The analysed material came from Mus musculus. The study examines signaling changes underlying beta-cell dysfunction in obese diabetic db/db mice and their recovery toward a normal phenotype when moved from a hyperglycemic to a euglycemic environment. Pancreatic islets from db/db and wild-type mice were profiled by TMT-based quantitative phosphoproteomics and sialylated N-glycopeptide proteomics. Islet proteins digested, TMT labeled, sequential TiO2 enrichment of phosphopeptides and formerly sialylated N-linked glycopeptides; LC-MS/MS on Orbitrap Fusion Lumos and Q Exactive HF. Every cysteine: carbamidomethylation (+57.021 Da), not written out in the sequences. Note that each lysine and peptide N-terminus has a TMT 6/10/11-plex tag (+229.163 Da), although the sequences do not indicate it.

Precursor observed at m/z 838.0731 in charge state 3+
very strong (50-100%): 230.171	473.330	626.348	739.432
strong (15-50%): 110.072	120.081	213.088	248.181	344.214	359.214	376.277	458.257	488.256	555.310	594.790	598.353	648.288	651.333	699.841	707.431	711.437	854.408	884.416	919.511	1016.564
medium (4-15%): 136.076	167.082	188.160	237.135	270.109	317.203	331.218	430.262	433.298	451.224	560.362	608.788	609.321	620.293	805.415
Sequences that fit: {"EECPRPMSIS(ph)PPDFSPK": 0.98}
PTMs: phosphorylation on S10
Elemental formula: C101[13C]8H173N24[15N]2O35PS2
Calculated mass: 2511.1945 Da
Error: +1.2 ppm
Bond coverage: 11 of 16
Source protein: Microtubule-associated protein 1B (Map1b, P14873)
Protein positions: 1607-1623
Organism: Mus musculus
Neutral mass: 2511.197 Da
Explained peaks: 230.171 is cleaved tag, 473.330 is y(2), 699.841 is b(10)-H3PO4++, 376.277 is y(1), 648.288 is b(3), 707.431 is y(4), 854.408 is b(13)-H3PO4++, 120.081 is imm(F), 1016.564 is y(7), 919.511 is y(6), 213.088 is internal PD, 488.256 is b(2), 359.214 is b(1), 560.362 is y(3), 608.788 is b(8)++, 451.224 is b(5)++, 805.415 is precursor-H3PO4+++, 620.293 is a(3), 331.218 is a(1)